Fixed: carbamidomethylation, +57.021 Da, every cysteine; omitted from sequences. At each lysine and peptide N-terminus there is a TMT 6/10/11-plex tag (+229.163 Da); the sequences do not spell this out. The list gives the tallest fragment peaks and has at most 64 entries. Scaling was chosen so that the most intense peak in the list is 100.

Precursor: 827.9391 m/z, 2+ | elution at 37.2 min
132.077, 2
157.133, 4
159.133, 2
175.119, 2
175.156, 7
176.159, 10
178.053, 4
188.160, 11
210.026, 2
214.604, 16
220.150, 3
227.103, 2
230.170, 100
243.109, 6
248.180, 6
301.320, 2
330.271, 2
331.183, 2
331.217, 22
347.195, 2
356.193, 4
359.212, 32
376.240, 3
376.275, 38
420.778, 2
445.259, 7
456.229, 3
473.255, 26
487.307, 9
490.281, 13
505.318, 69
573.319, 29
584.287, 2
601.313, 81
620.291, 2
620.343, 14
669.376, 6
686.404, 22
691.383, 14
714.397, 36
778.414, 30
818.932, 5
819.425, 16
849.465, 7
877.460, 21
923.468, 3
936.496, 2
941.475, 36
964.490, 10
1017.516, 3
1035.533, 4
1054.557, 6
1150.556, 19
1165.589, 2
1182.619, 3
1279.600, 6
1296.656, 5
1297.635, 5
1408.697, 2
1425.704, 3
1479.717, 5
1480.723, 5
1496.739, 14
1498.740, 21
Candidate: ENQIYSADEK - near certain, 99%
Elemental formula: C66[13C]8H117N15[15N]2O25
Monoisotopic mass: 1653.8616 Da
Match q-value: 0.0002
Explained peaks:
132.077, 2 <unknown>
157.133, 4 <unknown>
159.133, 2 <unknown>
175.119, 2 <unknown>
175.156, 7 <unknown>
176.159, 10 <unknown>
178.053, 4 <unknown>
188.160, 11 <unknown>
210.026, 2 <unknown>
214.604, 16 <unknown>
220.150, 3 <unknown>
227.103, 2 <unknown>
230.170, 100 <whole tag>
243.109, 6 <NQ internal>
248.180, 6 <unknown>
301.320, 2 <unknown>
330.271, 2 <unknown>
331.183, 2 <unknown>
331.217, 22 <a1+>
347.195, 2 <unknown>
356.193, 4 <NQI internal>
359.212, 32 <b1+>
376.240, 3 <unknown>
376.275, 38 <y1+>
420.778, 2 <unknown>
445.259, 7 <a2+>
456.229, 3 <b2-NH3+>
473.255, 26 <b2+>
487.307, 9 <y2-H2O+>
490.281, 13 <unknown>
505.318, 69 <y2+>
573.319, 29 <a3+>
584.287, 2 <b3-NH3+>
601.313, 81 <b3+>
620.291, 2 <unknown>
620.343, 14 <y3+>
669.376, 6 <unknown>
686.404, 22 <a4+>
691.383, 14 <y4+>
714.397, 36 <b4+>
778.414, 30 <y5+>
818.932, 5 <p-H2O++>
819.425, 16 <p-NH3++>
849.465, 7 <a5+>
877.460, 21 <b5+>
923.468, 3 <y6-H2O+>
936.496, 2 <a6+>
941.475, 36 <y6+>
964.490, 10 <b6+>
1017.516, 3 <b7-H2O+>
1035.533, 4 <b7+>
1054.557, 6 <y7+>
1150.556, 19 <b8+>
1165.589, 2 <y8-NH3+>
1182.619, 3 <y8+>
1279.600, 6 <b9+>
1296.656, 5 <y9+>
1297.635, 5 <unknown>
1408.697, 2 <unknown>
1425.704, 3 <unknown>
1479.717, 5 <unknown>
1480.723, 5 <unknown>
1496.739, 14 <unknown>
1498.740, 21 <unknown>

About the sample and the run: Proteins were proteolysed with trypsin.